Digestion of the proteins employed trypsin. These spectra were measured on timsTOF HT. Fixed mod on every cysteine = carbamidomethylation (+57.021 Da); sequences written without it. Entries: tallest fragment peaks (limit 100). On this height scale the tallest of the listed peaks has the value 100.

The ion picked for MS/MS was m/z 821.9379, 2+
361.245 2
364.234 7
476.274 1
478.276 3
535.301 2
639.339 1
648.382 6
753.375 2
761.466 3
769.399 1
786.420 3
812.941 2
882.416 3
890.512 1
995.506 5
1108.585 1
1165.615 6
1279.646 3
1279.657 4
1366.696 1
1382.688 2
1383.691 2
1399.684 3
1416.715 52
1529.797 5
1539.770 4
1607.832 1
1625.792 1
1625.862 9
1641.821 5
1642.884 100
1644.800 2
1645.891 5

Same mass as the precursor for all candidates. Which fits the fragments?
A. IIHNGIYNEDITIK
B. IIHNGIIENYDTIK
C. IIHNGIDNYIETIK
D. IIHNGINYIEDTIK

Result: B, IIHNGIIENYDTIK.

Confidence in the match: 99%
Explained peaks: y3 at 361.245 | y4 at 476.274 | y5 at 639.339 | y6 at 753.375 | y7 at 882.416 | y8 at 995.506 | y9 at 1108.585 | y10 at 1165.615 | y11 at 1279.657 | y12 at 1416.715 | y13 at 1529.797 | b3 at 364.234 | b4 at 478.276 | b5 at 535.301 | b6 at 648.382 | b7 at 761.466 | b8 at 890.512 | b12 at 1383.691 | y12-17 at 1399.684 | precursor-18^2 at 812.941 | precursor at 1642.884